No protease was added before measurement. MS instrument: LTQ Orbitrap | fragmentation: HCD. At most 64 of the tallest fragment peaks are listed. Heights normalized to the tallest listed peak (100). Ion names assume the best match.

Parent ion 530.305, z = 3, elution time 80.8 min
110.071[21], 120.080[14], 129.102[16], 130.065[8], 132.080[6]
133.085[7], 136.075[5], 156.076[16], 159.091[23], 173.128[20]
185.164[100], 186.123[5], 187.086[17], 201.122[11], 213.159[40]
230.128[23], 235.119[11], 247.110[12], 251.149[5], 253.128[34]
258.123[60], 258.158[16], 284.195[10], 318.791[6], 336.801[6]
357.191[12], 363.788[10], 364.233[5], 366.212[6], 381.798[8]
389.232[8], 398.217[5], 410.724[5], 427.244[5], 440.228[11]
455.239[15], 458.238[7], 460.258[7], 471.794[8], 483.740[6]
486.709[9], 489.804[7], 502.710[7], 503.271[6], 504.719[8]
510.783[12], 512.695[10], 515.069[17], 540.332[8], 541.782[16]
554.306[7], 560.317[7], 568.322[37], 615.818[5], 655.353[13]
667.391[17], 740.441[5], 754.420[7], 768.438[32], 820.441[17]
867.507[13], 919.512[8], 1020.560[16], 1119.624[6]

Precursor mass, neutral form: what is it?
The calculation (m/z − 1.00728) × 3 returns 1587.893 Da.

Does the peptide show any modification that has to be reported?
No reportable modification.

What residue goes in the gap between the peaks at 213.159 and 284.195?
The residue mass of alanine (A) is 71.037, which matches the gap of 71.036.

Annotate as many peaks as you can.
156.08 -> y1, 253.13 -> y2, 366.21 -> y3, 503.27 -> y4, 820.44 -> y7, 410.72 -> y7²⁺, 919.51 -> y8, 460.26 -> y8²⁺, 1020.56 -> y9, 510.78 -> y9²⁺, 1119.62 -> y10, 560.32 -> y10²⁺, 213.16 -> b2, 284.20 -> b3, 235.12 -> y2-H2O, 185.16 -> a2, 357.19 -> internal-VAW, 364.23 -> internal-LHI, 398.22 -> internal-FLH, 455.24 -> internal-GFLH, 458.24 -> internal-AWVT, 110.07 -> imm H, 120.08 -> imm F, 159.09 -> imm W

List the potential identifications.
LVAWVTVGFLHIPH
Conf.: 0.99
Other candidates: none close

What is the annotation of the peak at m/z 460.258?
m/z 460.258 is assigned as y8²⁺, that is, the last 8 residues (VGFLHIPH), charge 2+.

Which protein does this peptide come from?
Diamine oxidase [copper-containing] (AOC1, P19801), residues 665 to 678.

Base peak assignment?
That peak, m/z 185.164, is a2: the first 2 residues (LV), charge 1+, minus CO.

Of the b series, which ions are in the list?
b2 and b3.